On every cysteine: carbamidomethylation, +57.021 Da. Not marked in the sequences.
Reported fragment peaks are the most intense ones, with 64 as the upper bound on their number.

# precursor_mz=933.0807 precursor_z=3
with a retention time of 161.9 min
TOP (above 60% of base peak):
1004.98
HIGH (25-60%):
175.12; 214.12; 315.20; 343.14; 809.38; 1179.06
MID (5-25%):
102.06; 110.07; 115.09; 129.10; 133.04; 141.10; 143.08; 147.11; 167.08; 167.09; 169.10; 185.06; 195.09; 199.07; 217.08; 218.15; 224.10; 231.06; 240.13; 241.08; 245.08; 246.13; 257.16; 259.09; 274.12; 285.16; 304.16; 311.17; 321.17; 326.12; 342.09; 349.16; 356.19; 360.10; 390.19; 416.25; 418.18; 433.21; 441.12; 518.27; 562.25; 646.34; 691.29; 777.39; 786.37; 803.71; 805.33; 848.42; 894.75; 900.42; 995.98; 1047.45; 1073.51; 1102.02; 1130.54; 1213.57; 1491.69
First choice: CLS[Phospho]PGGHPTYRPAYLLENEEEER (confidence 99%)
Precursor mass error: -0.4 ppm
Protein: FAD synthase (FLAD1, Q8NFF5)
Measured neutral mass: 2796.220 Da
Order not shown by the fragments: C1-L2, P8-R11, P12-L15, L16-E17
Fragment ions: 1004.98 -> y(16)++, 1179.06 -> y(20)++, 343.14 -> b(3)-H3PO4, 175.12 -> y(1), 304.16 -> y(2), 246.13 -> a(2), 102.06 -> imm. E, 786.37 -> y(20)+++, 169.10 -> internal PA, 110.07 -> imm. H, 349.16 -> internal PGGH, 1130.54 -> y(19)++, 1102.02 -> y(18)++, 900.42 -> p-H3PO4+++, 241.08 -> internal EE-H2O, 274.12 -> b(2), 1491.69 -> y(12), 1047.45 -> y(8), 805.33 -> y(6), 691.29 -> y(5), 141.10 -> internal PA-CO, 1073.51 -> y(17)++, 562.25 -> y(4), 195.09 -> internal GH, 133.04 -> a(1), 259.09 -> internal EE, 995.98 -> y(16)-H2O++, 433.21 -> y(3), 167.09 -> internal GH-CO, 441.12 -> b(3), 1213.57 -> y(21)-H3PO4++, 518.27 -> internal PTYR

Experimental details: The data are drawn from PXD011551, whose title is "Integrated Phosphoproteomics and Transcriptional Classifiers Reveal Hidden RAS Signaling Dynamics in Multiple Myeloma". Species of origin: Homo sapiens. The sample: health: multiple myeloma; strain: AMO-1; extract: phosphopeptide enrichment (Fe3+-IMAC). Protease used: trypsin. Instrument = Q Exactive Plus; fragmentation = HCD.